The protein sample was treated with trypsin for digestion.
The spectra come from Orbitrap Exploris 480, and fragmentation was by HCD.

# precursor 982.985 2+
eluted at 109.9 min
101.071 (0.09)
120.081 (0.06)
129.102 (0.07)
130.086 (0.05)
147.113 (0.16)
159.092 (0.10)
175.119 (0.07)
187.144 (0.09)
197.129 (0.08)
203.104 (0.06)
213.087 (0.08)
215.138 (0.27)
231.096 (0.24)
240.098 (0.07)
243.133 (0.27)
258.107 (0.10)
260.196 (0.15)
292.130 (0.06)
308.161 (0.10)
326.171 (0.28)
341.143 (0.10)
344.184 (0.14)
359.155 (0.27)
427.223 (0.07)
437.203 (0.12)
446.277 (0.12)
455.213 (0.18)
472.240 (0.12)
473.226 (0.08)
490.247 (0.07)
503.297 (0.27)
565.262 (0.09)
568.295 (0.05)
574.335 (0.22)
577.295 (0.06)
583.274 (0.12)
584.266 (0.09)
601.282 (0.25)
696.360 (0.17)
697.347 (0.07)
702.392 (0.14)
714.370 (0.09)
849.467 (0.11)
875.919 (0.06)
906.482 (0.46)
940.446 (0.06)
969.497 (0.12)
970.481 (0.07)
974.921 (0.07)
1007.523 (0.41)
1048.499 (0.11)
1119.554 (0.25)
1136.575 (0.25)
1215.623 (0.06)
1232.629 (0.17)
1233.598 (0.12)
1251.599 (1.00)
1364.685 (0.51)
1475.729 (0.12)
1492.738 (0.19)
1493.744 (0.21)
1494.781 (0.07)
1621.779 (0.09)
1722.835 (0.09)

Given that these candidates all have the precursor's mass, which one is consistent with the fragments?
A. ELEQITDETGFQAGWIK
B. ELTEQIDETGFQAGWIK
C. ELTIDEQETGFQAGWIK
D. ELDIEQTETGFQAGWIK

Choose B, ELTEQIDETGFQAGWIK. b and y ions matched: 14 for A, 20 for B, 15 for C and 12 for D.

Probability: 99%
Fragment annotation:
  1251.60 y11
  1364.69 y12
  906.48 y8
  1007.52 y9
  326.17 b3-H2O
  503.30 y4
  215.14 a2
  243.13 b2
  359.16 int. TEQ
  1119.55 y10-NH3
  1136.58 y10
  601.28 b5
  231.10 int. TE
  574.34 y5
  1493.74 y13 M+1
  1492.74 y13
  455.21 b4-H2O
  696.36 b6-H2O
  147.11 y1
  260.20 y2
  344.18 b3
  702.39 y6
  1233.60 y11-H2O
  472.24 int. LTEQ
  583.27 b5-H2O
  1475.73 y13-NH3
  446.28 y3
  849.47 y7
  341.14 int. TEQ-H2O
  159.09 immonium W
  258.11 int. EQ
  714.37 b6
  1621.78 y14
  101.07 immonium Q
  1722.84 y15
  213.09 int. TE-H2O
  473.23 b4
  129.10 y1-H2O
  697.35 b6-NH3
  240.10 int. EQ-H2O
  203.10 int. TE-CO
  120.08 immonium F
  130.09 y1-NH3